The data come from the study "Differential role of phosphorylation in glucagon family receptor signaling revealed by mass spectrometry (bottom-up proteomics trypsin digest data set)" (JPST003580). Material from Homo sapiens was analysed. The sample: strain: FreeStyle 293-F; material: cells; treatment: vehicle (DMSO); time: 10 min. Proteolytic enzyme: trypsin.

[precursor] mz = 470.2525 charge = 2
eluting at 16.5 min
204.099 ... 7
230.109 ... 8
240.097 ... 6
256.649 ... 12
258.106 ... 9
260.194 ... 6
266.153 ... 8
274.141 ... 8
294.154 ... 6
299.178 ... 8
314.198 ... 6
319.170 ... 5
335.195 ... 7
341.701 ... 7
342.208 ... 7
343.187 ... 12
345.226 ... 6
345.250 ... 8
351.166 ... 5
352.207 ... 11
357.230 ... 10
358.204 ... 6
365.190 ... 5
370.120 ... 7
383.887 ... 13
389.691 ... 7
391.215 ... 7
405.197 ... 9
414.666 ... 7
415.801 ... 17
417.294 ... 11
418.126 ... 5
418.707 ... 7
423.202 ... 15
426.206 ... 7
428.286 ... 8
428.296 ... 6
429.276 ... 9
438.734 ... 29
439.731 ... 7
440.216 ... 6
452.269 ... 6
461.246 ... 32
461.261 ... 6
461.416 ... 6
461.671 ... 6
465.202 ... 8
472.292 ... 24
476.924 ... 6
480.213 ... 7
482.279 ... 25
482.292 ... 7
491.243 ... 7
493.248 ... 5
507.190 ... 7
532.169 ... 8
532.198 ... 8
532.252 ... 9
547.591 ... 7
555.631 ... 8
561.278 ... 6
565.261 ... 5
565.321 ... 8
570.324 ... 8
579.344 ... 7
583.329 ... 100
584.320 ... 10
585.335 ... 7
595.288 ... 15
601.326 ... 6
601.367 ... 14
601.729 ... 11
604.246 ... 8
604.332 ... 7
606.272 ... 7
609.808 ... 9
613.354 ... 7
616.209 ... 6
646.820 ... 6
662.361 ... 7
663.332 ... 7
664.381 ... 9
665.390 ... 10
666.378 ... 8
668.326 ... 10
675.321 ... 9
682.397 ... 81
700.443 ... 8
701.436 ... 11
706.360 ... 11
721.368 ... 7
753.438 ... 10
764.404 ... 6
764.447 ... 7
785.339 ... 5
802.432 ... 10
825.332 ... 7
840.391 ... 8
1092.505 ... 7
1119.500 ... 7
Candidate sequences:
- (+57.02)-EAVTHIGR (75%)
- E(+57.02)AVTHIGR (10%)
Taxon: Homo sapiens
Assigned peaks for the leading candidate:
  345.226 y3 +IGR
  482.279 y4 +H
  583.329 y5 +T
  682.397 y6 +V
  341.701 y6²⁺
  753.438 y7 +A
  258.106 b2 +(+57.02)-EA
  595.288 b5 +VTH
  565.321 y5-H2O
  664.381 y6-H2O
  240.097 b2-H2O
  440.216 b4-H2O
  461.246 prec-H2O²⁺